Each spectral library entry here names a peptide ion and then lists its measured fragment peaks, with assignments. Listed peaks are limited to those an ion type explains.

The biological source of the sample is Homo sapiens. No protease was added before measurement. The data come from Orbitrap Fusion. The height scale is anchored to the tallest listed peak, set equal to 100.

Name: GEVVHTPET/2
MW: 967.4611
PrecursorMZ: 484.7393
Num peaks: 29
102.054 45 y1-H2O
110.071 43 H immonium
120.066 79 y1
159.077 100 a2
187.072 86 b2
199.108 16 internal TP
227.103 18 internal PE
231.098 18 y2-H2O
237.135 45 internal VH
239.114 73 internal HT
286.140 26 b3
328.151 31 y3-H2O
336.203 54 internal VVH
338.183 63 internal VHT
346.162 27 y3
437.251 70 internal VVHT
447.205 31 y4
465.210 16 internal HTPE
494.273 21 a5
522.269 26 b5
566.257 37 y5-H2O
584.267 12 y5
595.321 13 a6
605.303 15 b6-H2O
623.316 48 b6
665.325 13 y6-H2O
764.395 22 y7-H2O
831.402 15 b8-H2O
849.411 14 b8
How sure: almost certain